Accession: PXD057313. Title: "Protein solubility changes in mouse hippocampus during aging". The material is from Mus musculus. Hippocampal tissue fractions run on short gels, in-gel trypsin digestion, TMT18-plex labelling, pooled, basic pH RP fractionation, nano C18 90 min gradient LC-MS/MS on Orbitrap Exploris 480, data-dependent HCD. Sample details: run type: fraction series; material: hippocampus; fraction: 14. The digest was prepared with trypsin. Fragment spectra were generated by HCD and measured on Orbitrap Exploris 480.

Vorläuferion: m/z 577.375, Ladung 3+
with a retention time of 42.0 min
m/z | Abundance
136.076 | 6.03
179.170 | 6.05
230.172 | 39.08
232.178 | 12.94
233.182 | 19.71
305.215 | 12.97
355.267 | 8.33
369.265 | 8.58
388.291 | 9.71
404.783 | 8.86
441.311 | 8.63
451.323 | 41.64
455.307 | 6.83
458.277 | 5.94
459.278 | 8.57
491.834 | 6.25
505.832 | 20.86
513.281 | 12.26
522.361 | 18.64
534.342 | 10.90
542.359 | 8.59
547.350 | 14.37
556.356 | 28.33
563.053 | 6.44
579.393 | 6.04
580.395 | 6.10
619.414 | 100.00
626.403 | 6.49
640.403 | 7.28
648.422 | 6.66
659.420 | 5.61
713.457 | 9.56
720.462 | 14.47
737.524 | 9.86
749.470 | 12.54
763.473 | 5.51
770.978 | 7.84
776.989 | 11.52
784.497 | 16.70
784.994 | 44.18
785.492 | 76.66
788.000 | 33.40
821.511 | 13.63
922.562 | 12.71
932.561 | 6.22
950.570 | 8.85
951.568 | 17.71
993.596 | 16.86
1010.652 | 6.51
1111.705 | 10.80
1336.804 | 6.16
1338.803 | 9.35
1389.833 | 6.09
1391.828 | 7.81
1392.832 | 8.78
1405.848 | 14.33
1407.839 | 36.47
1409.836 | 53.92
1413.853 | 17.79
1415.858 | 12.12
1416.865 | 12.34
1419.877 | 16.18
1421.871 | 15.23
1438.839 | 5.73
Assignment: (tmtpro)-K(tmtpro)ATTTPAK(tmtpro) (99%)
Mods: a TMTpro tag on the N-terminus, a TMTpro tag on K1 and a TMTpro tag on K8
Share of listed intensity explained: 34%
Bonds covered: 7 of 7
Observed mass: 1729.103 Da
Annotation:
ion	m/z
y1	451.323
y2	522.361
y3	619.414
y4	720.462
y5	821.511
y6	922.562
y7	993.596
b1	737.524
b1(2+)	369.265
b2(2+)	404.783
b3(2+)	455.307
b4	1010.652
b4(2+)	505.832
b5	1111.705
b5(2+)	556.356
b7(2+)	640.403
b5-18(2+)	547.350
intact tag	305.215